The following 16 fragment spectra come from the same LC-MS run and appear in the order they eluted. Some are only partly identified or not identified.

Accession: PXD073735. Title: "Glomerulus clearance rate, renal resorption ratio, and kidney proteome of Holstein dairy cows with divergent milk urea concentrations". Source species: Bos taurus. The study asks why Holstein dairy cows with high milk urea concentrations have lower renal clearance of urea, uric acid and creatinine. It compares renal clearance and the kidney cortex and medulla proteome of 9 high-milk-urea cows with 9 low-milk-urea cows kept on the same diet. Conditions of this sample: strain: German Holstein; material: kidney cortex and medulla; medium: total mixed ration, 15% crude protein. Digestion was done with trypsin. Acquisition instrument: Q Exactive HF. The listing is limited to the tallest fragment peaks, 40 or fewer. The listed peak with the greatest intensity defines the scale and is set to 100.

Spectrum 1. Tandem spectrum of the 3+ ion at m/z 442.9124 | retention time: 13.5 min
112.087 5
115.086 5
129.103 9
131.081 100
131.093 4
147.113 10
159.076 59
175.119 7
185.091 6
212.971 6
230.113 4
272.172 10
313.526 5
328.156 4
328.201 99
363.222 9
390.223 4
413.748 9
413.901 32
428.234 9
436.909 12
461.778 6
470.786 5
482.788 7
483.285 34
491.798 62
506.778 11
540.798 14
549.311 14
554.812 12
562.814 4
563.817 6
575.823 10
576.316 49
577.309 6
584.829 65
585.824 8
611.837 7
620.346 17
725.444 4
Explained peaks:
- 112.087: imm. R-NH3
- 131.081: a2
- 159.076: b2
- 175.119: y1
- 230.113: b3
- 272.172: y2
- 363.222: y6^2
- 390.223: y10^3
- 413.901: y11^3
- 436.909: precursor-H2O^3
- 482.788: y8-H2O^2
- 483.285: y8-NH3^2
- 491.798: y8^2
- 540.798: y9-NH3^2
- 549.311: y9^2
- 575.823: y10-H2O^2
- 576.316: y10-NH3^2
- 584.829: y10^2
- 611.837: y11-NH3^2
- 620.346: y11^2
- 725.444: y6
Possible peptides:
1. SAADTRPTVRPR - 0.99
Elemental formula: C54H95N21O18; Mass error: -0.8 ppm; Intensity explained: 70%; Protein match: NADH dehydrogenase [ubiquinone] iron-sulfur protein 3, mitochondrial (NDUFS3, P23709); Location: 41-52

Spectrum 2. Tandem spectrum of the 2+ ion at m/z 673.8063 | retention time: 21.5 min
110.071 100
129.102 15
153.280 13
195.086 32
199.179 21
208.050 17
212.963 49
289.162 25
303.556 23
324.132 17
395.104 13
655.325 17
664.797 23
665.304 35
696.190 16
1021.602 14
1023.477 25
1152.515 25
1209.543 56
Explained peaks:
- 110.071: imm. H
- 195.086: b2
- 289.162: y2
- 324.132: b3
- 664.797: precursor-H2O^2
- 665.304: precursor-H2O^2 M+1
- 1023.477: y8
- 1152.515: y9
- 1209.543: y10
Possible peptides:
1. HGESTW(kyn)NLENR - 0.35

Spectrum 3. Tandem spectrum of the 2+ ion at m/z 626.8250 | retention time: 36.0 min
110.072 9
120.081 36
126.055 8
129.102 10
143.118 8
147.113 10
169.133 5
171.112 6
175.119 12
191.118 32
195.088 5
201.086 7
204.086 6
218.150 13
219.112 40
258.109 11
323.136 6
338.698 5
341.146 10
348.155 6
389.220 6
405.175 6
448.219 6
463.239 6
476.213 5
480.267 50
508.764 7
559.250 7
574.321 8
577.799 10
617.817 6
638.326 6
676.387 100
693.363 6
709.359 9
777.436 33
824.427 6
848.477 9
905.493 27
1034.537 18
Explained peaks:
- 110.072: imm. H
- 120.081: imm. F
- 175.119: y1
- 191.118: a2
- 201.086: int. AE
- 219.112: b2
- 258.109: int. AEG
- 338.698: y6^2
- 348.155: b3
- 389.220: y7^2
- 405.175: b4
- 448.219: a5
- 463.239: y4-NH3
- 476.213: b5
- 480.267: y4
- 508.764: y10-H2O^2
- 559.250: b6-H2O
- 617.817: precursor-H2O^2
- 676.387: y6
- 777.436: y7
- 848.477: y8
- 905.493: y9
- 1034.537: y10
Possible peptides:
1. FAEGATPVPHAR - 0.99
Elemental formula: C56H85N17O16; Mass error: -0.5 ppm; Intensity explained: 77%; Protein match: Nicotinate-nucleotide pyrophosphorylase [carboxylating] (QPRT, Q3T063); Location: 286-297

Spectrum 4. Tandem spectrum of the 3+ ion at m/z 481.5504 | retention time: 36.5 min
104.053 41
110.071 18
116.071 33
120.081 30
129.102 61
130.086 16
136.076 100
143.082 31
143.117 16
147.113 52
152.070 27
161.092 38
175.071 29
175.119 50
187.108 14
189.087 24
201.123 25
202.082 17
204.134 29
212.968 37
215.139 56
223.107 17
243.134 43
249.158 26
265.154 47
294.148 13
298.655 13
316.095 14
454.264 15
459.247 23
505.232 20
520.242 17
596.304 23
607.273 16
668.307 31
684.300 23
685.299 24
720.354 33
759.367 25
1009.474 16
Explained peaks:
- 104.053: imm. M
- 110.071: imm. H
- 120.081: imm. F
- 136.076: imm. Y
- 175.071: a2
- 175.119: y1
- 298.655: y4^2
- 316.095: b3-H2O
- 459.247: y3
- 505.232: y7^2
- 596.304: y4
- 759.367: y5
- 1009.474: y7
Possible peptides:
1. DSMVSYYHFHR with an M+1 precursor - 0.99
Elemental formula: C65H88N18O18S; Intensity explained: 34%; Protein match: Sulfotransferase (LOC100300896, A0AAA9RW31); Location: 137-147

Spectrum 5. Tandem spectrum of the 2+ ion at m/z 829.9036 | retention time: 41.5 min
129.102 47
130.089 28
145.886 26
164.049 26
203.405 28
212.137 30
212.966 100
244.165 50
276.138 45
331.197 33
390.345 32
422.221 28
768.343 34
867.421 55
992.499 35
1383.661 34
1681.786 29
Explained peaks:
- 129.102: y1-H2O
- 244.165: y2
- 276.138: b2
- 331.197: y3
- 992.499: y9
Possible peptides:
1. M(ox)KNFETNDLAFSPK with an M+1 precursor - 0.85
Elemental formula: C73H112N18O24S; Intensity explained: 32%; Protein match: (S)-2-hydroxy-acid oxidase (HAO1, E1BC79); Location: 183-196

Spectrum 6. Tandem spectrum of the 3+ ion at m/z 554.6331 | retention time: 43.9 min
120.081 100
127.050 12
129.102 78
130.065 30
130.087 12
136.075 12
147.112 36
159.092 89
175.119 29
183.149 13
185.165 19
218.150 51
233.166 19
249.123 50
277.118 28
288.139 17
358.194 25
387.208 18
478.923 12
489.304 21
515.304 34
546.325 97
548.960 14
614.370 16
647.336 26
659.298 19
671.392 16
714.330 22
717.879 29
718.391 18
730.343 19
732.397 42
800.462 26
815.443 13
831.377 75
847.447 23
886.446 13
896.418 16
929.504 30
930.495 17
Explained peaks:
- 129.102: y1-H2O
- 130.087: y1-NH3
- 147.112: y1
- 159.092: imm. W
- 218.150: y2
- 358.194: y7-NH3^2
- 387.208: int. VC(pam)I
- 489.304: y5
- 515.304: b4
- 546.325: y6
- 614.370: b5
- 671.392: b6
- 732.397: y7
- 815.443: b8
- 886.446: y9-NH3
- 929.504: b9
Possible peptides:
1. KVC(pam)IVGSGNWGSAIAK with an M+1 precursor - 0.99
Elemental formula: C73H121N21O21S; Intensity explained: 48%; Protein match: Glycerol-3-phosphate dehydrogenase [NAD(+)], cytoplasmic (GPD1, Q5EA88); Location: 5-20

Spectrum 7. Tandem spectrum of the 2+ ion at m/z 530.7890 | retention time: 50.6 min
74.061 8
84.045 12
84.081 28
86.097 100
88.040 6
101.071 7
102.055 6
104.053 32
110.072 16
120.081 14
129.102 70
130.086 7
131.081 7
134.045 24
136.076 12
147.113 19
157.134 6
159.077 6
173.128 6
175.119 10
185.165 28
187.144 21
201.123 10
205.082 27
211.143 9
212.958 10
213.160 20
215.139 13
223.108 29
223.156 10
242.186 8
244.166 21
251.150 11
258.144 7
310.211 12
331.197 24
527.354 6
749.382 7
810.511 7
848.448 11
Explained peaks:
- 84.081: imm. K-NH3
- 86.097: imm. L/I
- 88.040: imm. D
- 104.053: imm. M
- 134.045: y1
- 205.082: y2
- 242.186: b2
- 310.211: int. PIV
Possible peptides:
1. KIPIVSSMAD - 0.55

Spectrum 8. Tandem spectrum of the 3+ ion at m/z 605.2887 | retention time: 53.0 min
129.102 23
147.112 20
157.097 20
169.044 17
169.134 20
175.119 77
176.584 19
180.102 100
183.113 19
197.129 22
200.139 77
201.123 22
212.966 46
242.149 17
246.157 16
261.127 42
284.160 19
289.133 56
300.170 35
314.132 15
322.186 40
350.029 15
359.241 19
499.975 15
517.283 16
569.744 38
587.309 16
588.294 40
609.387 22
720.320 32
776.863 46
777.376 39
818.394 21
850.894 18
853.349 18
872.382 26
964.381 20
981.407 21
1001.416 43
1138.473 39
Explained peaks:
- 175.119: y1
- 197.129: b2-CH4SO
- 261.127: b2
- 322.186: y2
- 569.744: y8^2
- 720.320: y11^2
- 776.863: y12^2
- 872.382: y6
- 1001.416: y7
- 1138.473: y8
Possible peptides:
1. LM(ox)LSTLHEEEYEFR with an M+1 precursor - 0.99
Elemental formula: C80H121N19O27S; Intensity explained: 33%; Protein match: Unconventional myosin-VIIb (MYO7B, A0AAA9T0J5); Location: 1492-1505

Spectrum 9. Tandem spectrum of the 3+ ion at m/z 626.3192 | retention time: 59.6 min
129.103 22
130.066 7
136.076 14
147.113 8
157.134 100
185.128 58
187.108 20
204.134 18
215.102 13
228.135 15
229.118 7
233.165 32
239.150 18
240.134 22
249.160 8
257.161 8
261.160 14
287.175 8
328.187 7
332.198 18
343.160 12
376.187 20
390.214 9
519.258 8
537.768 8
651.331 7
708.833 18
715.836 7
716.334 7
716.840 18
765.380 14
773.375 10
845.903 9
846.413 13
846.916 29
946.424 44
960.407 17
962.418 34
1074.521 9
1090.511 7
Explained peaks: -
Possible peptides: unknown

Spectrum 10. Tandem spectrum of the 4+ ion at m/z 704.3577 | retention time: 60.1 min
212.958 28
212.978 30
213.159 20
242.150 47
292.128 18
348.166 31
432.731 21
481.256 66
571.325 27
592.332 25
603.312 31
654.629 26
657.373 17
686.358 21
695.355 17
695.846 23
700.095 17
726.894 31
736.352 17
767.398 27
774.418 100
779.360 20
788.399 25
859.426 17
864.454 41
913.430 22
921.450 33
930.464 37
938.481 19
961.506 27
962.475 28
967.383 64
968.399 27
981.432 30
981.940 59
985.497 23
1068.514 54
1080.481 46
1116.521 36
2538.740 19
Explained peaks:
- 348.166: b3-H2O
- 432.731: y8^2
- 481.256: y9^2
- 726.894: y14^2
- 767.398: y7
- 864.454: y8
- 961.506: y9
- 1080.481: b9
Possible peptides:
1. EVHDELEDLPSPPPPLSPPPTTSPHK with an M+1 precursor - 0.60

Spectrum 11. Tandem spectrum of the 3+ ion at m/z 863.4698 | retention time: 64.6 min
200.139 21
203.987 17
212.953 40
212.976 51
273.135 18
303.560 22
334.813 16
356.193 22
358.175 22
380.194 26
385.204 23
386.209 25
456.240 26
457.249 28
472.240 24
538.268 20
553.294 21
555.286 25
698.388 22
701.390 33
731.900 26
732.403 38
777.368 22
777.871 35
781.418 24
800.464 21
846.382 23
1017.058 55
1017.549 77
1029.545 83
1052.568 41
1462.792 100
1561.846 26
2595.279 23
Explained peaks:
- 200.139: a2
- 356.193: b3
- 472.240: int. PSSSI
- 538.268: b5-NH3
- 555.286: b5
- 701.390: y6
- 731.900: y13^2
- 732.403: y13^2 M+1
- 800.464: y7
- 1017.058: y19^2
- 1052.568: y9
- 1462.792: y13
- 1561.846: y14
Possible peptides:
1. NLQQAPSSSIVPISLHDVPSQITR with an M+1 precursor - 0.90
Elemental formula: C112H187N33O37; Intensity explained: 41%; Protein match: Phosphodiesterase (PDE8A, A0A3Q1M3R2); Location: 470-493

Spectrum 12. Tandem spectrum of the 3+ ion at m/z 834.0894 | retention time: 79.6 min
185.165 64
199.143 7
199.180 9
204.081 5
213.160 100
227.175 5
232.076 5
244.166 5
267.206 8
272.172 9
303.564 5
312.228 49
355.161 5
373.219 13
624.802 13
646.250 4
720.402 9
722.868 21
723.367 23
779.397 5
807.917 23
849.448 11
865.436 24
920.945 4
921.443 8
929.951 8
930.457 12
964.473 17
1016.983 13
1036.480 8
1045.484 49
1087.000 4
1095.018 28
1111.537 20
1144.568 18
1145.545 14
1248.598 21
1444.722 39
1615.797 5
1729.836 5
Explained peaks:
- 185.165: a2
- 199.143: int. VV
- 204.081: int. GC(pam)-CO
- 213.160: b2
- 232.076: int. GC(pam)
- 272.172: y2
- 312.228: b3
- 373.219: y3
- 624.802: y10^2
- 720.402: y6
- 722.868: y12^2
- 723.367: y12^2 M+1
- 779.397: y13^2
- 807.917: y14^2
- 849.448: y7
- 865.436: y15^2
- 920.945: y16-H2O^2
- 921.443: y16-NH3^2
- 929.951: y16^2
- 930.457: y16^2 M+1
- 964.473: y8
- 1016.983: y17^2
- 1036.480: y18-H2O^2
- 1045.484: y18^2
- 1095.018: y19^2
- 1111.537: y9
- 1248.598: y10
- 1444.722: y12
- 1729.836: y15
Possible peptides:
1. VIVVGC(pam)EN(deam)GLPVHFDESFITPR - 0.99
Elemental formula: C113H174N28O34S; Mass error: -0.2 ppm; Intensity explained: 88%; Protein match: Angiogenin-1 (ANG1, P10152); Location: 126-147

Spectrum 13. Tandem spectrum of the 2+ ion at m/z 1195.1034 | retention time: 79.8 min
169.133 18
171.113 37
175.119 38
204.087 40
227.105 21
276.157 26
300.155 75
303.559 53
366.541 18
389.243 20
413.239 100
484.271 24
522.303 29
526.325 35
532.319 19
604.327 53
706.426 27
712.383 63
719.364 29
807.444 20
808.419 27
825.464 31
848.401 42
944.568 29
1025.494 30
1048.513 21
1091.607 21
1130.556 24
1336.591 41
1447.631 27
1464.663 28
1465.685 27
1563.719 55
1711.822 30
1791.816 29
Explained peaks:
- 171.113: b2
- 276.157: y2
- 300.155: b3
- 389.243: y3
- 413.239: b4
- 526.325: b5
- 604.327: y5
- 712.383: b7
- 719.364: y6
- 825.464: b8
- 848.401: y7
- 1048.513: y9
- 1336.591: y11
- 1447.631: y12-NH3
- 1464.663: y12
- 1563.719: y13
- 1791.816: y15
Possible peptides:
1. AVELLADIVQNC(pam)SLEDSQIEK with an M+1 precursor - 0.99
Elemental formula: C101H170N26O38S; Intensity explained: 59%; Protein match: Cytochrome b-c1 complex subunit 1, mitochondrial (UQCRC1, P31800); Location: 143-163

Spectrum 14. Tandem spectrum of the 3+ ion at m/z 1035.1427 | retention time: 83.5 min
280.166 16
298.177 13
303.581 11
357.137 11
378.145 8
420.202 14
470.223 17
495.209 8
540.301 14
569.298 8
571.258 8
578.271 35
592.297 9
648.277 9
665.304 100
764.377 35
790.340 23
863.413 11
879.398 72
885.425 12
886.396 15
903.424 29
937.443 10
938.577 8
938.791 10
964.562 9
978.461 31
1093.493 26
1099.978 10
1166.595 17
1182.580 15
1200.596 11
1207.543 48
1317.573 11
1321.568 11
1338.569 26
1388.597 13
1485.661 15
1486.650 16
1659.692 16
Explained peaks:
- 280.166: int. PLS-H2O
- 298.177: int. PLS
- 420.202: y3
- 540.301: int. PLSIE
- 571.258: b6-NH3
- 578.271: y5
- 648.277: y6-NH3
- 665.304: y6
- 764.377: y7
- 790.340: b8
- 879.398: y8
- 886.396: b9-NH3
- 903.424: b9
- 978.461: y9
- 1093.493: y10
- 1182.580: b12-H2O
- 1200.596: b12
- 1207.543: y11
- 1338.569: y12
- 1659.692: y14
Possible peptides:
1. LMSANASDLPLSIEC(pam)FMNDVDVSGTMNR with an M+2 precursor - 0.99
Elemental formula: C128H209N35O46S4; Intensity explained: 71%; Protein match: Heat shock 70 kDa protein 4 (HSPA4, E1BBY7); Location: 276-303

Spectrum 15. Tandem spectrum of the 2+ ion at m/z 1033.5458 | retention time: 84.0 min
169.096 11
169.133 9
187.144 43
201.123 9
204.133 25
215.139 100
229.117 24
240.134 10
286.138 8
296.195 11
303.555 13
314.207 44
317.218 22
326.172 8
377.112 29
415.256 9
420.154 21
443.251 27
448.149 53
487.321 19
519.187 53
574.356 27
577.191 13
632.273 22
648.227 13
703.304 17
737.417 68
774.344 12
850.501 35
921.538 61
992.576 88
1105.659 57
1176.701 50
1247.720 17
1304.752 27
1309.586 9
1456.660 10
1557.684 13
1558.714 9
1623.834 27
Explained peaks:
- 169.096: int. PA
- 187.144: a2
- 201.123: int. VE-CO
- 204.133: y2
- 215.139: b2
- 229.117: int. VE
- 296.195: b3-H2O
- 314.207: b3
- 317.218: y3
- 326.172: int. VEP
- 377.112: int. PAC(triox)G
- 415.256: a4
- 443.251: b4
- 448.149: int. PAC(triox)GA
- 487.321: y5
- 519.187: int. PAC(triox)GAA
- 574.356: y6
- 737.417: y7
- 850.501: y8
- 921.538: y9
- 992.576: y10
- 1105.659: y11
- 1176.701: y12
- 1247.720: y13
- 1304.752: y14
- 1623.834: y17
Possible peptides:
1. TLVEPAC(triox)GAALAAIYSGLLGK - 0.85
Elemental formula: C91H152N22O30S; Mass error: +0.2 ppm; Intensity explained: 84%; Protein match: L-serine deaminase (SDSL, A5PKH5); Location: 270-290

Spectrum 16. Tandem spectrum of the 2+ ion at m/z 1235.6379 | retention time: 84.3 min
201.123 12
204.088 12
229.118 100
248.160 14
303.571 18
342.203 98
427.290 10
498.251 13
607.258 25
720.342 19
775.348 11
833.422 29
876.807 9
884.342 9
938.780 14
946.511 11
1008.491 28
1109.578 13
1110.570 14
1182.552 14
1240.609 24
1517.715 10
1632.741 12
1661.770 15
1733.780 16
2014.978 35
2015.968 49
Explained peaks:
- 201.123: a2
- 229.118: b2
- 248.160: y2
- 342.203: b3
- 607.258: y5
- 720.342: y6
- 833.422: y7
- 946.511: y8
- 1109.578: y9
- 1240.609: y10
- 1517.715: y12
- 1632.741: y13
- 1733.780: y14
- 2014.978: y17
- 2015.968: y17 M+1
Possible peptides:
1. VELLPALTDNYMYLLIDEDTK with an M+1 precursor - 0.90
Elemental formula: C112H177N23O37S; Intensity explained: 74%; Protein match: Hydroxyacylglutathione hydrolase, mitochondrial (HAGH, Q3B7M2); Location: 51-71